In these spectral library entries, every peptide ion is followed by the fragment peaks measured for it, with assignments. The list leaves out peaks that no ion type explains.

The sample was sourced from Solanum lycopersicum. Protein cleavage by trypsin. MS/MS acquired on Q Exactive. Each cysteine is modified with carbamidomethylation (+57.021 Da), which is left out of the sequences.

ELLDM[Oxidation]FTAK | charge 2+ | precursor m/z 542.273
120.081	100	imm(F)
129.103	44	y1-18
130.086	11	y1-17
147.113	28	y1
200.140	6	y2-18
201.124	6	y2-17
215.139	39	a2
218.150	6	y2
243.134	11	b2
319.197	6	y3
466.271	6	y4
549.307	6	y5-64
613.304	8	y5
664.335	11	y6-64
710.314	6	y6-18
728.331	31	y6
777.415	20	y7-64
ID confidence: very strong, 99%

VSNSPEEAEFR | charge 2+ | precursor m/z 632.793
159.113	13	a2
169.096	1	b2-18
174.087	10	int. SN-28
175.119	12	y1
184.070	4	int. SN-18
187.108	15	b2
199.107	2	int. PE-28
201.085	2	int. EA
202.082	18	int. SN
227.102	4	int. PE
271.103	3	int. SNS-18
283.139	5	b3-18
289.115	6	int. SNS
301.151	5	b3
322.187	18	y2
356.146	4	int. PEE
360.185	2	a4
370.170	2	b4-18
388.181	4	b4
427.179	1	int. PEEA
439.206	24	y7(2+)
451.231	4	y3
473.716	6	y8-18(2+)
482.723	4	y8(2+)
522.267	14	y4
530.736	3	y9-18(2+)
531.229	2	y9-17(2+)
651.310	19	y5
762.345	4	y6-18
780.352	15	y6
860.379	4	y7-17
877.404	100	y7
946.422	3	y8-18
964.436	29	y8
1060.473	2	y9-18
1061.459	5	y9-17
1078.478	18	y9
1148.495	7	y10-17
1165.511	17	y10
ID confidence: very strong, 99%

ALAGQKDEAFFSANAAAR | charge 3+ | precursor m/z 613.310
120.081	100	imm(F)
157.133	21	a2
158.094	2	y1-17
159.076	2	int. SA
175.119	17	y1
185.128	9	b2
186.087	3	int. GQ
219.113	2	int. AF
257.125	2	int. AGQ
317.194	4	y3
328.161	2	int. ANAA
388.231	10	y4
444.209	2	int. KDEA
502.274	21	y5
573.311	22	y6
643.314	3	y7-17
660.343	55	y7
789.396	2	y8-18
807.412	30	y8
813.412	9	b8
884.448	19	b9
954.480	9	y9
1031.520	8	b10
1269.578	4	y12
ID confidence: very strong, 99%